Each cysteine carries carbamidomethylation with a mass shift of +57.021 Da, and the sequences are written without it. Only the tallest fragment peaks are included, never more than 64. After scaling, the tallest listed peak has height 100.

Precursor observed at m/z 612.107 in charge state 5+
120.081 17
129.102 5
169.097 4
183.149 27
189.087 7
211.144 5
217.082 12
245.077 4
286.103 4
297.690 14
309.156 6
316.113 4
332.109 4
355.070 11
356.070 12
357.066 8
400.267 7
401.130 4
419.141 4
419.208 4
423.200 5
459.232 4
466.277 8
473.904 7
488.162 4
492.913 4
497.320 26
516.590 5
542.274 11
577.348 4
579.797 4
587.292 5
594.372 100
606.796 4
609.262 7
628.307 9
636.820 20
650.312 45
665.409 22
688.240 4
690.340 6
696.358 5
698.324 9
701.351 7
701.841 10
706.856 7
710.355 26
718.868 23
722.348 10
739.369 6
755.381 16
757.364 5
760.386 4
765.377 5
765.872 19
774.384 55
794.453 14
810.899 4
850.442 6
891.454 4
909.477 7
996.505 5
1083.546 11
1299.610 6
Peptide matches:
1) APTSHDLKPPNNFQPISESSDEAPPPRK [99%]
Modified residues: none; Molecular formula: C133H206N38O45; Calculated monoisotopic mass: 3055.4999 Da; Backbone bonds with an ion: 19 of 27; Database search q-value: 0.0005; Precursor neutral mass: 3055.499 Da; Order not shown by the fragments: A1-P2, T3-D6, P9-N11, P26-K28
Matched peaks:
ion	m/z
y5	594.372
b14^2	774.384
y12^2	650.312
int PI-CO	183.149
y4	497.320
b13^2	710.355
y6	665.409
b12^2	636.820
b14-NH3^2	765.872
Imm-F	120.081
y14^2	755.381
y7	794.453
y5^2	297.690
int SE	217.082
y10^2	542.274
y10	1083.546
b7	722.348
b13-NH3^2	701.841
b12-NH3^2	628.307
int PPNNFQ	698.324
y8	909.477
b13^3	473.904
y3	400.267
b13-H2O^2	701.351
y13^2	706.856
b6	609.262
int TS	189.087
b8	850.442
y12	1299.610
int PPN	309.156
int PTSH	423.200
int PI	211.144
y1-H2O	129.102
y9	996.505
b14^3	516.590
b14-H2O^2	765.377
b11^2	579.797
int DEA	316.113
int ESSD	419.141
y5-NH3	577.348
y11^2	606.796
int DE	245.077
b2	169.097
y15-NH3^2	810.899
int SDE	332.109

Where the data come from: The digesting enzyme was trypsin. Analysis was carried out on Orbitrap Fusion.